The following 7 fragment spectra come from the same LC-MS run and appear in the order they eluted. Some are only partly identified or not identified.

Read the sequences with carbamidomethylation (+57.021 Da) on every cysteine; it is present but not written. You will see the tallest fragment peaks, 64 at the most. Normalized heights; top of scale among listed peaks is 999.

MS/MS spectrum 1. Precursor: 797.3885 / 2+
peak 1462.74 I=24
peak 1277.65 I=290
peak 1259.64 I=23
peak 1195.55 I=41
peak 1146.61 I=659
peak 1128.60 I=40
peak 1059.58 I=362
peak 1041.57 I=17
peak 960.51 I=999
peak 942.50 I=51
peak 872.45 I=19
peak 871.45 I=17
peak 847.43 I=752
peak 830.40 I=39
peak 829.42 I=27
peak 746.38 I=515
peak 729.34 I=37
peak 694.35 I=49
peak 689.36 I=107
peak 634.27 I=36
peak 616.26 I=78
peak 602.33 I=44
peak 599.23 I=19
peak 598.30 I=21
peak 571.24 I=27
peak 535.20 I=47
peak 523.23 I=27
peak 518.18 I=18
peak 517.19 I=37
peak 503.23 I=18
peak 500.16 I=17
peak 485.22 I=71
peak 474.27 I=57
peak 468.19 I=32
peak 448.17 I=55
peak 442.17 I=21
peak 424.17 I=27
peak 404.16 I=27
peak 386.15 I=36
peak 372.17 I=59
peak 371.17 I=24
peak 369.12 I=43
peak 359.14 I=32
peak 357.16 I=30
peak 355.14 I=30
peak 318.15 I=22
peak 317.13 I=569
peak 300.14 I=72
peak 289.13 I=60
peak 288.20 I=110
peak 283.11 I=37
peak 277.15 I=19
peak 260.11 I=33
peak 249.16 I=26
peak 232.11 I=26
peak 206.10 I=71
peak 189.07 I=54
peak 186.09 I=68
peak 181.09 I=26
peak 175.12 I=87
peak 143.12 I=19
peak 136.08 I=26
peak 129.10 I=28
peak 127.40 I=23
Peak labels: 960.51 y9 | 847.43 y8 | 1146.61 y11 | 317.13 b3 | 746.38 y7 | 1059.58 y10 | 1277.65 y12 | 288.20 y2 | 689.36 y6 | 175.12 y1 | 616.26 b6-H2O | 186.09 internal-GQ | 289.13 a3 | 474.27 y4 | 448.17 b4 | 189.07 b2 | 942.50 y9-H2O | 694.35 y13-H2O++ | 535.20 b5 | 602.33 y5 | 1128.60 y11-H2O | 517.19 b5-H2O | 729.34 b7-H2O | 634.27 b6 | 260.11 internal-QM | 404.16 internal-GQMS | 829.42 y8-H2O | 232.11 internal-QM-CO | 1462.74 y14 | 1259.64 y12-H2O | 518.18 b5-NH3 | 1041.57 y10-H2O
Candidate: MGQMSVLTGSQGEIR
Confidence: near certain
Molecular formula: C64H112N20O23S2 | Mass error: -1.6 ppm | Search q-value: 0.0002

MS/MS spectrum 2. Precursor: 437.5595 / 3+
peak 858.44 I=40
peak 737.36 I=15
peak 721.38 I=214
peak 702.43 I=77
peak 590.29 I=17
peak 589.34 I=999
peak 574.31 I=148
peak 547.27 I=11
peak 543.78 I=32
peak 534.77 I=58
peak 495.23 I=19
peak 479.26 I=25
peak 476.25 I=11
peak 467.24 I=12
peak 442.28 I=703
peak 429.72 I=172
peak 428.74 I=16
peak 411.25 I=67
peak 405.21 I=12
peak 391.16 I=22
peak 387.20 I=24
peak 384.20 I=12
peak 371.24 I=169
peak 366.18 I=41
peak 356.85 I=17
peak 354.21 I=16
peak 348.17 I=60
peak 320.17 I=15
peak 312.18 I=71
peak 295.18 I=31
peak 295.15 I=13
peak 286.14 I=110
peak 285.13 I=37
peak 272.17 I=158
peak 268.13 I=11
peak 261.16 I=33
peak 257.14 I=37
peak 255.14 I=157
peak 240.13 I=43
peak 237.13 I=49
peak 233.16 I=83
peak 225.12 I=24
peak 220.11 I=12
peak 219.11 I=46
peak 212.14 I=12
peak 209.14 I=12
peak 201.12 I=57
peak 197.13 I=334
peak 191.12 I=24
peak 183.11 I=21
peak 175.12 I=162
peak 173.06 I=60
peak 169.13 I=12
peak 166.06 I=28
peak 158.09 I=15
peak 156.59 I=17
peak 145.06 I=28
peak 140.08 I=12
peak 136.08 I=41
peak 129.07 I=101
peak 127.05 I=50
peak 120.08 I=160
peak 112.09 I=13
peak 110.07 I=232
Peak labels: 197.13 a2 | 110.07 imm(H) | 721.38 y5 | 429.72 y6++ | 175.12 y1 | 120.08 imm(F) | 574.31 y4 | 312.18 y2 | 411.25 y3 | 348.17 internal-EVH-H2O | 534.77 y8-H2O++ | 136.08 imm(Y) | 366.18 internal-EVH | 858.44 y6 | 543.78 y8++ | 479.26 y7++ | 225.12 b2 | 156.59 y2++ | 590.29 b5 | 158.09 y1-NH3 | 737.36 b6 | 112.09 imm(R-NH3) | 295.15 y2-NH3 | 384.20 internal-VHF | 547.27 internal-VHFY
Candidate: [-17.0265]-QIEVHFYVHR
Confidence: near certain
Molecular formula: C62H87N17O15 | Mass error: -0.1 ppm | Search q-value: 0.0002
Apparently also in the isolation window: GDIFAVPR, charge 2, m/z 437.74; its peaks: 173.06 b2 | 272.17 y2 | 286.14 b3 | 371.24 y3 | 442.28 y4 | 589.34 y5 | 702.43 y6

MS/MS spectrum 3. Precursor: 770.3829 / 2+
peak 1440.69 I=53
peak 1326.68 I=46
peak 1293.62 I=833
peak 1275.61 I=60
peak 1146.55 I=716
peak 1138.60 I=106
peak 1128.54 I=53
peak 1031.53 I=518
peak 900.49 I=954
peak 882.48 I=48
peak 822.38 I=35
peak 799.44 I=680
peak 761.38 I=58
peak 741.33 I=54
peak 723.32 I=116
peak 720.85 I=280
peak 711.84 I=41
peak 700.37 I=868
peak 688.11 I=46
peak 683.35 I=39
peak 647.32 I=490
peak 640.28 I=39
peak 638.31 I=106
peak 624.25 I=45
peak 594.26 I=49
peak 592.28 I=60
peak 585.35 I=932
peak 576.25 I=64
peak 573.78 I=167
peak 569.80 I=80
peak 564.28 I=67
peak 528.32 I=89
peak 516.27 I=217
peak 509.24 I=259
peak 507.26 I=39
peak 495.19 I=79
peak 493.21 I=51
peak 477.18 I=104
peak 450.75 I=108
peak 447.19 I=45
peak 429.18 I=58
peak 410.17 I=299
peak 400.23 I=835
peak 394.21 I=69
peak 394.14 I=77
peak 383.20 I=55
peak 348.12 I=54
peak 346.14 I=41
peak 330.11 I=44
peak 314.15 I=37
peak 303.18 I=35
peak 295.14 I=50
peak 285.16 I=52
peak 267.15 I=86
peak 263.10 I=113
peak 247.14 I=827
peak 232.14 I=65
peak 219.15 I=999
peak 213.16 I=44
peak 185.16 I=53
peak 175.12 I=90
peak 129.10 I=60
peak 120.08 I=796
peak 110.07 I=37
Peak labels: 219.15 a2 | 900.49 y9 | 585.35 y6 | 700.37 y7 | 400.23 y4 | 1293.62 y12 | 247.14 b2 | 120.08 imm(F) | 1146.55 y11 | 799.44 y8 | 1031.53 y10 | 647.32 y12++ | 410.17 internal-FFD | 720.85 y13++ | 509.24 b4 | 516.27 y10++ | 573.78 y11++ | 723.32 b6-H2O | 263.10 internal-FD | 450.75 y9++ | 638.31 y12-H2O++ | 175.12 y1 | 528.32 y5 | 267.15 internal-FF-CO | 495.19 internal-FDMT | 394.14 internal-FDM | 394.21 b3 | 232.14 y2 | 1275.61 y12-H2O | 761.38 p-H2O++ | 383.20 y4-NH3 | 741.33 b6 | 348.12 internal-DMT | 1128.54 y11-H2O | 1440.69 y13 | 295.14 internal-FF | 882.48 y9-H2O | 447.19 internal-DMTV | 330.11 internal-DMT-H2O | 711.84 y13-H2O++ | 640.28 b5 | 683.35 y7-NH3 | 507.26 y10-H2O++ | 822.38 b7-H2O | 303.18 y3
Candidate: VFFDMTVDGKPAGR
Confidence: near certain
Molecular formula: C69H106N18O20S | Mass error: -2.5 ppm | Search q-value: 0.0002

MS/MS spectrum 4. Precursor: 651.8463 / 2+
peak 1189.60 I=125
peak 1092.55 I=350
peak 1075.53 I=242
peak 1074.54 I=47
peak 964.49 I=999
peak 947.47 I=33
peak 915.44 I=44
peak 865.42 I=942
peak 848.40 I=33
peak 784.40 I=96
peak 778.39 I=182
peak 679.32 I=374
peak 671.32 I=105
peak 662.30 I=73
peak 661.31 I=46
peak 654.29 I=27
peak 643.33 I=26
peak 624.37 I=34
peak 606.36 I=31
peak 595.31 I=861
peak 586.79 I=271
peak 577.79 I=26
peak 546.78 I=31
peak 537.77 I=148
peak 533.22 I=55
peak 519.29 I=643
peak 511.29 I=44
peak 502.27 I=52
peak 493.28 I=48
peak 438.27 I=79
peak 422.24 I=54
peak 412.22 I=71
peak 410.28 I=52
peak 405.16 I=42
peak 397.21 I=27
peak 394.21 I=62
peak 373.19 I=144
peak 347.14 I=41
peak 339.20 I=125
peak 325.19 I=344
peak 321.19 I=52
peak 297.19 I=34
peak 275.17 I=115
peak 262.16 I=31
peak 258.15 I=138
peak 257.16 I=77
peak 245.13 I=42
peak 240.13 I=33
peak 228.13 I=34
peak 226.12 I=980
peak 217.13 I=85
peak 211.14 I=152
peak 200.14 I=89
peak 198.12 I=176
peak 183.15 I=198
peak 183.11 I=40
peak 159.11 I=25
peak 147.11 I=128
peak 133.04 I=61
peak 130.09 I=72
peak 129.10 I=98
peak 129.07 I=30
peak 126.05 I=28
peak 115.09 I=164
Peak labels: 964.49 y8 | 226.12 internal-PQ | 865.42 y7 | 595.31 y10++ | 519.29 y4 | 679.32 y5 | 1092.55 y9 | 325.19 internal-PQV | 586.79 y10-NH3++ | 1075.53 y9-NH3 | 183.15 a2 | 778.39 y6 | 198.12 internal-PQ-CO | 211.14 b2 | 537.77 y9-H2O++ | 373.19 internal-PFQ | 258.15 y2-NH3 | 147.11 y1 | 1189.60 y10 | 339.20 b3 | 275.17 y2 | 671.32 internal-PQVSVC | 129.10 y1-H2O | 784.40 b7 | 200.14 internal-QV-CO | 217.13 internal-PF-CO | 438.27 b4 | 257.16 y2-H2O | 662.30 y5-NH3 | 130.09 y1-NH3 | 412.22 internal-PQVS | 133.04 imm(C(cam)) | 533.22 internal-CPFQ | 422.24 y3 | 410.28 a4 | 321.19 b3-H2O | 502.27 y4-NH3 | 1074.54 y9-H2O | 511.29 internal-PQVSV | 405.16 internal-CPF | 245.13 internal-PF | 347.14 internal-SVC | 228.13 internal-QV | 624.37 b6 | 947.47 y8-NH3 | 848.40 y7-NH3 | 606.36 b6-H2O | 546.78 y9++
Candidate: IPQVSVCPFQK
Confidence: near certain
Molecular formula: C59H95N15O16S | Mass error: -1.6 ppm | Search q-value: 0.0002

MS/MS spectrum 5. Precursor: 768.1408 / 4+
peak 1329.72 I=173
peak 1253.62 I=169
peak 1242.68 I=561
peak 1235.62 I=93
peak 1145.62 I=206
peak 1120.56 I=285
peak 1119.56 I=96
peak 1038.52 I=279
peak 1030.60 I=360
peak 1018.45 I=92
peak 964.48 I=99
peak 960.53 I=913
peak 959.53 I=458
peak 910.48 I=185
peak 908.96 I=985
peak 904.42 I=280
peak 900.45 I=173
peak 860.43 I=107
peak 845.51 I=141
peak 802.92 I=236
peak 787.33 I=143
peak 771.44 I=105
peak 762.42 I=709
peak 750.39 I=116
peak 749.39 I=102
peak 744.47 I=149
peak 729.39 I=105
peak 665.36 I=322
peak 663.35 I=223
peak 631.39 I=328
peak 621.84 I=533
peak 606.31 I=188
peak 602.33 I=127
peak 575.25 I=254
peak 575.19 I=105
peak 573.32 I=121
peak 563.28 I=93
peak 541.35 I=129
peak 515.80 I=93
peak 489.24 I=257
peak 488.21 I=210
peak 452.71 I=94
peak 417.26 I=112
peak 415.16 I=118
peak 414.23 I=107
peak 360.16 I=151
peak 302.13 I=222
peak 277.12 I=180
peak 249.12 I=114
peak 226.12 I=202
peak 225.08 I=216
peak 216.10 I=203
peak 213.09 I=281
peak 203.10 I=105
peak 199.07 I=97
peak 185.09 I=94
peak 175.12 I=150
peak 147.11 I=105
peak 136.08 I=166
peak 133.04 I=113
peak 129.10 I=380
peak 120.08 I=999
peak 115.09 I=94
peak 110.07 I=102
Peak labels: 120.08 imm(F) | 762.42 b7 | 129.10 y1-H2O | 1030.60 y9 | 631.39 y5 | 1038.52 b9 | 575.25 internal-PDFQS | 663.35 b6 | 488.21 internal-QPDF | 1253.62 b11 | 360.16 internal-PDF | 744.47 y6 | 845.51 y7 | 417.26 y3 | 147.11 y1 | 1235.62 b11-H2O | 515.80 y9++ | 563.28 b10++
Candidate: KATTFNVFESQPDFQSPNGQTITINRK with an M+1 precursor
Confidence: likely
Also possible: KATTFNVFESEPDFQSPNGQTITINRK [long shot]

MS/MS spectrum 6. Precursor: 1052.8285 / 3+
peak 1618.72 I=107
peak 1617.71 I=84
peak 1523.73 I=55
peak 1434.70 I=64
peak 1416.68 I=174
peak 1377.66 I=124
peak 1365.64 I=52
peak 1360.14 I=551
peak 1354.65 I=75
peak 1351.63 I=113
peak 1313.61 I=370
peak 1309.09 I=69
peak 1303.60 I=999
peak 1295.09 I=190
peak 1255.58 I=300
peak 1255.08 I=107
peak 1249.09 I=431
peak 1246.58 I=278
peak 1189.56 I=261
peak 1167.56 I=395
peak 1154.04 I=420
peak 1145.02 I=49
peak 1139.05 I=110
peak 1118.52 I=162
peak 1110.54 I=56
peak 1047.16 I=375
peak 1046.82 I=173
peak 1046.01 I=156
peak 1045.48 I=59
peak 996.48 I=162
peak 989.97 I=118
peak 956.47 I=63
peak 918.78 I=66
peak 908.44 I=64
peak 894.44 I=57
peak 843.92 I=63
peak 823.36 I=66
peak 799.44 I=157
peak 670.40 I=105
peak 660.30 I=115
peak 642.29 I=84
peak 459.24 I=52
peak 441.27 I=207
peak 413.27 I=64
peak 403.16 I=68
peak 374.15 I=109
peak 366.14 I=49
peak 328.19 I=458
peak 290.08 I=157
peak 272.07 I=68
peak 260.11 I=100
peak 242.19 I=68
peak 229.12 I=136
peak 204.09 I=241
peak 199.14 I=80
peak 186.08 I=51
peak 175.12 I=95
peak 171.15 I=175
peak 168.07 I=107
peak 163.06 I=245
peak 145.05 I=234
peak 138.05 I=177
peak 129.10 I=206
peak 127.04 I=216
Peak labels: 1249.09 y21++ | 1167.56 y20++ | 1047.16 p-NH3+++ | 1313.61 y22++ | 1255.58 b22-H2O++ | 1046.82 p-H2O+++ | 996.48 y16++ | 290.08 b2 | 1046.01 y17++ | 1377.66 y23++ | 660.30 b5 | 1139.05 y19++ | 175.12 y1 | 642.29 b5-H2O | 403.16 b3 | 272.07 b2-H2O | 918.78 y23+++ | 823.36 b6 | 956.47 y24+++ | 894.44 y14++ | 1110.54 y18++
Candidate: ECLKEYGGEVGFSYCAPLIRPTFCFR
Confidence: very likely
Molecular formula: C142H210N36O40S3 | Mass error: -1.0 ppm | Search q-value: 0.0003

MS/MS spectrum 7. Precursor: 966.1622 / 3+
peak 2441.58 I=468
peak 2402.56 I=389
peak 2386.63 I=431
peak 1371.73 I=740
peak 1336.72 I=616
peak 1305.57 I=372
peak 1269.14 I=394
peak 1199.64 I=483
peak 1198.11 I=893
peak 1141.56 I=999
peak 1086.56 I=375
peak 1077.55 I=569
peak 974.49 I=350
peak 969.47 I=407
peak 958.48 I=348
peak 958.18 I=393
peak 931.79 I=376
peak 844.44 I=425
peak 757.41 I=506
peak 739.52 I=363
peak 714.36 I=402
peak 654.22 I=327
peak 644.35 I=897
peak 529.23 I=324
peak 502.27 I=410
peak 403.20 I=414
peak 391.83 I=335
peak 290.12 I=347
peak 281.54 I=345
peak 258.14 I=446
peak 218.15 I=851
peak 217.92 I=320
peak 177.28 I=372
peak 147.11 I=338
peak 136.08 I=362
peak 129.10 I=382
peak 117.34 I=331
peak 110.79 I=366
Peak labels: 1141.56 y20++ | 1198.11 y21++ | 218.15 y2 | 1336.72 y12 | 757.41 y7 | 1199.64 y11 | 258.14 b3 | 844.44 y8 | 403.20 internal-TGML | 502.27 b5 | 129.10 y1-H2O | 1086.56 y10 | 290.12 internal-TGM | 147.11 y1
Candidate: VTGMLLEMDQTEVLHLLESPEALEAK
Confidence: very likely
Molecular formula: C126H210N30O43S2 | Mass error: +1.3 ppm | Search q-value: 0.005

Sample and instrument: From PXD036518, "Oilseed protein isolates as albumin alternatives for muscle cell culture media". The sample: organism: Brassica napus; material: rapeseed protein isolate; extract: alkaline extraction, acid precipitation, soluble at pH 7.2, ultrafiltration 3 kDa. Protein digestion was performed with trypsin. MS instrument: Orbitrap Exploris 480 | fragmentation: HCD.